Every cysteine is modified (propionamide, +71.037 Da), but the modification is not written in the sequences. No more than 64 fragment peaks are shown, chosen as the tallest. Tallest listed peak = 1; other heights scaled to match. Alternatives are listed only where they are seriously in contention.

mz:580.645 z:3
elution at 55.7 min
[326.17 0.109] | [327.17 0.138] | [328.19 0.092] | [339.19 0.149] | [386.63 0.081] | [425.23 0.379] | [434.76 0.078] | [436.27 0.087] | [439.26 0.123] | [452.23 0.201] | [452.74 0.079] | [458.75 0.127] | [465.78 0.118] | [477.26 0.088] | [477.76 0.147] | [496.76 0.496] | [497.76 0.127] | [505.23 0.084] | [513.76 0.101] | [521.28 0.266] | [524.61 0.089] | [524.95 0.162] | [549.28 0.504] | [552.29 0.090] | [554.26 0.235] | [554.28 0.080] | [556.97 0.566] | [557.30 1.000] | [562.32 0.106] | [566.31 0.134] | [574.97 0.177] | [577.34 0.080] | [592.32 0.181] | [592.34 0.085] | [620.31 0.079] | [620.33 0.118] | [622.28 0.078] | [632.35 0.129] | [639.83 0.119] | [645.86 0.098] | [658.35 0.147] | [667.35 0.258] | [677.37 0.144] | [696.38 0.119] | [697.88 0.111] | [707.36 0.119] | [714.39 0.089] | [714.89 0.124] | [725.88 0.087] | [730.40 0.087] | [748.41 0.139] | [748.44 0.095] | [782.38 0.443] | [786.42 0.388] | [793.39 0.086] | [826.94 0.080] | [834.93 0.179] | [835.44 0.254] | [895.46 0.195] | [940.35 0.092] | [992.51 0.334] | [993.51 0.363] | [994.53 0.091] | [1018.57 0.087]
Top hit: APSGHGLKPLDIEFMK
Posterior probability: 99%
Molecular formula: C79H126N20O22S; Matched intensity: 48%; Bond coverage: 11 of 15; Source protein: Septin-7 (SEPTIN7, Q16181); Taxon: Homo sapiens; Cleavage: one end was not made by the enzyme; Order not shown by the fragments: S3-G4, G6-L7, F14-K16
Fragment assignments:
| m/z | ion |
|---|---|
| 425.23 | y3 |
| 554.26 | y4 |
| 667.35 | y5 |
| 782.38 | y6 |
| 895.46 | y7 |
| 992.51 | y8 |
| 496.76 | y8 2+ |
| 645.86 | y11 2+ |
| 714.39 | y12 2+ |
| 786.42 | y14 2+ |
| 524.61 | y14 3+ |
| 834.93 | y15 2+ |
| 620.31 | b7 |
| 748.41 | b8 |
| 658.35 | b13 2+ |
| 552.29 | y9-NH3 2+ |
| 730.40 | b8-H2O |
| 592.32 | a7 |
| 574.97 | precursor-NH3 3+ |
| 326.17 | int(PLD) |
| 436.27 | int(HGLK) |
| 439.26 | int(PLDI) |
| 505.23 | int(DIEF) |
| 524.95 | y14 3+ iso1 |
| 714.89 | y12 2+ iso1 |
| 835.44 | y15 2+ iso1 |
| 993.51 | y8 iso1 |

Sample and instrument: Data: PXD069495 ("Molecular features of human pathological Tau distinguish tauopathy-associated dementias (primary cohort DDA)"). In terms of species, the sample is from Homo sapiens. The peptides come from proteins digested with trypsin. Instrument: timsTOF Pro.